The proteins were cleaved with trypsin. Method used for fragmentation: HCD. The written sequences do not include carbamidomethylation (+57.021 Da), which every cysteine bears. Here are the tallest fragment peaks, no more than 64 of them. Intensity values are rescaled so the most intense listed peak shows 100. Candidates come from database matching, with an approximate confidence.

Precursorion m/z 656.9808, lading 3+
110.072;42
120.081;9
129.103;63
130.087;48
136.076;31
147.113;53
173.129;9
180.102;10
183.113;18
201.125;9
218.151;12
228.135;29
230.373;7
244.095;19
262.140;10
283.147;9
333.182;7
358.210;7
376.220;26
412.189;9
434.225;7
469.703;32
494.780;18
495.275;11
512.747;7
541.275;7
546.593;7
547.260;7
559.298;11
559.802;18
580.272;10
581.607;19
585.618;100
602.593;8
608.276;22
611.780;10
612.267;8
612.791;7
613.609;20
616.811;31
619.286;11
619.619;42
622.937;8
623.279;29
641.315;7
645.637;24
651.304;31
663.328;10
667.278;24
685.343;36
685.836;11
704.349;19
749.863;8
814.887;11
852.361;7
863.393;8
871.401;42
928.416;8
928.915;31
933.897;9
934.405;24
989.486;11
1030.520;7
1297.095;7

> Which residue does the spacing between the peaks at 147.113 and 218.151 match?
Measured gap 71.038 versus residue mass 71.037: a match to alanine (A).

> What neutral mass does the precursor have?
The m/z less the proton mass (1.00728), all multiplied by 3, is 1967.921 Da.

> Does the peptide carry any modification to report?
Yes. The peptide carries the following: deamidation on N7.

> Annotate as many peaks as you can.
y1-H2O = 129.103; y1 = 147.113; y1-NH3 = 130.087; y15²⁺ = 871.401; imm(H) = 110.072; y12²⁺ = 685.343; y11²⁺ = 616.811; precursor-NH3³⁺ = 651.304; b2 = 228.135; y4 = 376.220; y9²⁺ = 494.780; y2 = 218.151; y16³⁺ = 619.286; y10²⁺ = 559.298; y4-NH3²⁺ = 180.102; y2-NH3 = 201.125; y13²⁺ = 749.863; y4-H2O = 358.210

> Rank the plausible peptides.
LNNEEHN(deam)ELREVDGTAK
Reliability: 99%
Other candidates: nothing close